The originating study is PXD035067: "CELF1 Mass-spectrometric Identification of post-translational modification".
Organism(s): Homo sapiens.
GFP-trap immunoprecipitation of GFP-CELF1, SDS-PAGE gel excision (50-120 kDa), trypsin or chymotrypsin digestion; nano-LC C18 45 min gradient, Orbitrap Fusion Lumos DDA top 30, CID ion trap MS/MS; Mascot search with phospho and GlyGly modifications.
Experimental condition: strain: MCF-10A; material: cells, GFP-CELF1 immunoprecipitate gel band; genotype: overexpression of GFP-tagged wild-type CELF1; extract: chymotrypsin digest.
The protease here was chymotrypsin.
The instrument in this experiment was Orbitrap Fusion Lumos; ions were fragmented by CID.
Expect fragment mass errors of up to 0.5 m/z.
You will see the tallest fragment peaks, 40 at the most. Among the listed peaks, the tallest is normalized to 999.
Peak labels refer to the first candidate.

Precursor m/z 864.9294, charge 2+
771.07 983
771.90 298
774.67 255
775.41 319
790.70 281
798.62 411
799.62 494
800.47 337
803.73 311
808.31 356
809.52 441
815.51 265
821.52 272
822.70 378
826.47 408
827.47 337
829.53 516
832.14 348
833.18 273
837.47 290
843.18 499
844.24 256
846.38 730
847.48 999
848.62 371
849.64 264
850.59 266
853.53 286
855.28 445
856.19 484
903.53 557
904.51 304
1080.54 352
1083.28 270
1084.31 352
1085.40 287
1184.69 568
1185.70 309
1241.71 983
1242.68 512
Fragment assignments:
  775.41 y7
  846.38 y8
  903.53 y9
  1184.69 y12
  1241.71 y13
  826.47 b9
  771.07 y16^2 or b16^2
  799.62 y17^2 or b17^2
  856.19 precursor-H2O^2
  904.51 y9 iso1
  1185.70 y12 iso1
  1242.68 y13 iso1
Assignment: MGPAMGPALGAGIERMGL (90%)
Elemental formula: C73H125N21O21S3; Mass error: -4.5 ppm; Share of listed intensity explained: 40%; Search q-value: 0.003; Protein match: Heterogeneous nuclear ribonucleoprotein M (HNRNPM, P52272); Order not fixed by the main ion series: M1-M5, P7-L9, G12-L18